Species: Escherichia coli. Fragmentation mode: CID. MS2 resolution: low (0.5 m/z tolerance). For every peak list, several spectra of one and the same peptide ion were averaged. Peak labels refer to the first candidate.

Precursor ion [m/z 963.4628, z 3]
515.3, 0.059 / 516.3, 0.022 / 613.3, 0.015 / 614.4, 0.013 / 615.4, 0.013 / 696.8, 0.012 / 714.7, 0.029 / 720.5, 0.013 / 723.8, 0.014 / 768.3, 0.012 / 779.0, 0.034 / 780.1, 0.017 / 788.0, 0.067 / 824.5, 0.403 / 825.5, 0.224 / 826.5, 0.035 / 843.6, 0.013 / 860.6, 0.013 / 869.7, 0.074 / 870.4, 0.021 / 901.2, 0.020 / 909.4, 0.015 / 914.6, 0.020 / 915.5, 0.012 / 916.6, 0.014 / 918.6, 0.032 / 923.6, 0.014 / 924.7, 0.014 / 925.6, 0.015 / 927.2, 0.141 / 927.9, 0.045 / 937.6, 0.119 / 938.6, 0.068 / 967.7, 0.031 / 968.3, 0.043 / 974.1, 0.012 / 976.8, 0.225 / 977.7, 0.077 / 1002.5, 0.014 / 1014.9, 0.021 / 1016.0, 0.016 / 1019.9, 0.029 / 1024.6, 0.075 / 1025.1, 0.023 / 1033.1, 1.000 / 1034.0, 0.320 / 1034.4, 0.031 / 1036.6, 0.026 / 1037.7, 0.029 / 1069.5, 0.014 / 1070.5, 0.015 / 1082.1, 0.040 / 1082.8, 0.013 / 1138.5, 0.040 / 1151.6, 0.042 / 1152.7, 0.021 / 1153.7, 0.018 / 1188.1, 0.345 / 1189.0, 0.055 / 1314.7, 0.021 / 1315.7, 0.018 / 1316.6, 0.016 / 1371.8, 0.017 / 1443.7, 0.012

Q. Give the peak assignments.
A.
515.3 y5
824.5 y8 +PLV
937.6 y9 +L
1036.6 y10 +V
1151.6 y11 +D
1314.7 y12 +Y
1025.1 y19^2
788.0 b13^2
869.7 b14^2 +Y
927.2 b15^2 +D
976.8 b16^2 +V
1033.1 b17^2 +L
779.0 b13-H2O^2
516.3 y5 isotope
825.5 y8 isotope
938.6 y9 isotope
1152.7 y11 isotope
1315.7 y12 isotope

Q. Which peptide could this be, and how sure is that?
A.
1) SHWYHETQSSTTEYDVLPLVPEAAK (confident)

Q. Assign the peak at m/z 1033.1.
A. m/z 1033.1 corresponds to b17^2, i.e. the first 17 residues (SHWYHETQSSTTEYDVL), charge 2+.